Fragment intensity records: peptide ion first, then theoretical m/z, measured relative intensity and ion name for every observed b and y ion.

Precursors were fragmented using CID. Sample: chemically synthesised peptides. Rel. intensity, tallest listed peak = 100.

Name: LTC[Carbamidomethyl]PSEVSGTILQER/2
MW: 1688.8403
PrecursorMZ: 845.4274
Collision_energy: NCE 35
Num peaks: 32
304.162 3 y2
375.170 4 b3
408.732 1 y7++
432.220 7 y3
452.248 1 y8++
472.222 1 b4
545.304 18 y4
559.254 1 b5
566.304 1 y10++
609.820 1 y11++
658.346 20 y12++
658.388 20 y5
688.297 7 b6
738.362 100 y13++
759.436 7 y6
787.365 18 b7
788.885 5 y14++
816.457 45 y7
874.398 4 b8
903.489 54 y8
931.419 3 b9
1002.558 27 y9
1032.467 3 b10
1131.600 4 y10
1145.551 4 b11
1218.632 3 y11
1258.635 4 b12
1315.685 64 y12
1386.693 4 b13
1475.716 3 y13
1515.736 3 b14
1576.764 1 y14

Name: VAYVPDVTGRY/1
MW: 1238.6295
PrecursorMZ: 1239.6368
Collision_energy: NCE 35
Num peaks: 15
395.204 4 y3
433.245 2 b4
496.251 5 y4
530.297 1 b5
595.320 100 y5
645.324 4 b6
710.347 4 y6
744.393 3 b7
807.400 20 y7
845.440 1 b8
902.462 1 b9
906.468 9 y8
1058.563 46 b10
1069.531 10 y9
1140.568 3 y10

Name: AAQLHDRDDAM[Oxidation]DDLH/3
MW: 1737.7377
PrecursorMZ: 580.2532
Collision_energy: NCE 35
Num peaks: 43
192.598 1 y3++
250.111 1 y4++
261.145 1 b5++
269.161 24 y2
271.140 7 b3
323.629 1 y5++
359.147 1 y6++
384.188 5 y3
384.224 5 b4
396.709 2 b7++
416.661 1 y7++
454.223 8 b8++
474.174 1 y8++
499.215 3 y4
511.736 22 b9++
521.283 9 b5
547.255 3 b10++
552.225 6 y9++
609.738 8 y10++
620.772 4 b11++
636.310 4 b6
646.250 8 y5
678.268 28 y11++
678.286 28 b12++
717.287 8 y6
734.810 17 y12++
735.799 100 b13++
792.341 37 b14++
792.411 37 b7
798.839 5 y13++
832.314 3 y7
834.358 1 y14++
907.438 1 b8
947.341 1 y8
1022.465 2 b9
1093.502 1 b10
1103.442 1 y9
1218.469 1 y10
1240.537 1 b11
1355.528 1 y11
1355.564 1 b12
1468.612 1 y12
1470.591 1 b13

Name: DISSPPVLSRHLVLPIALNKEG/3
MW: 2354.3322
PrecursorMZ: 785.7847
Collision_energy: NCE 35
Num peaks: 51
224.114 1 y4++
229.118 2 b2
316.150 1 b3
316.174 1 y6++
333.177 1 y3
403.182 1 b4
421.243 2 y8++
447.220 1 y4
477.785 1 y9++
500.235 3 b5
527.319 1 y10++
560.304 4 y5
595.320 4 b11++
597.288 7 b6
631.341 3 y6
651.862 62 b12++
696.356 3 b7
701.396 20 b13++
730.441 6 y13++
744.425 4 y7
757.938 46 b14++
773.957 5 y14++
806.464 1 b15++
809.440 1 b8
830.499 4 y15++
841.478 22 y8
896.472 1 b9
898.525 10 b17++
928.559 14 y17++
954.562 15 y9
955.067 15 b18++
977.086 82 y18++
1012.089 8 b19++
1020.602 25 y19++
1052.573 1 b10
1053.630 7 y10
1064.118 100 y20++
1076.136 7 b20++
1120.660 1 y21++
1140.657 1 b21++
1166.714 2 y11
1189.632 1 b11
1302.716 1 b12
1303.773 1 y12
1401.785 1 b13
1459.874 1 y13
1514.869 1 b14
1546.906 1 y14
1725.006 1 b16
1796.043 1 b17
1856.112 1 y17